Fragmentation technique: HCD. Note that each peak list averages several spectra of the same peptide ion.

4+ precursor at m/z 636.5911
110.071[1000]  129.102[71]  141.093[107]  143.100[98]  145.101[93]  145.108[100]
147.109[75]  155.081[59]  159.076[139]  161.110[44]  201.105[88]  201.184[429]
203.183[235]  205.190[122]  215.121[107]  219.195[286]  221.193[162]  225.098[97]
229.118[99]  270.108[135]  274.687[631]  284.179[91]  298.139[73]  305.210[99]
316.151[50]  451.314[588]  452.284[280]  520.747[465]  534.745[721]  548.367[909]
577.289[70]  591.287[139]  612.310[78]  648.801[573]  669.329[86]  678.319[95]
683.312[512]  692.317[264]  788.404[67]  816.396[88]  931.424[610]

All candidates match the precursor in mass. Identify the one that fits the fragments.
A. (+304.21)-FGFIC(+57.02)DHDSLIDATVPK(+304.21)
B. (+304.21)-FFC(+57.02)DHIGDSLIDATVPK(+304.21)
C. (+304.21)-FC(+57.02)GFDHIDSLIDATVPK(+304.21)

Best fit: C

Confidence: near certain
Fragment annotation:
110.071,immonium H
229.118,int(ID)
274.687,y2(2+)
298.139,int(IDS-H2O)
305.210,cleaved tag
316.151,int(IDS)
451.314,y1
452.284,b1
534.745,b6(2+)
548.367,y2
591.287,b7(2+)
612.310,b2
648.801,b8(2+)
669.329,b3
683.312,b9-H2O(2+)
692.317,b9(2+)
788.404,a4
816.396,b4
931.424,b5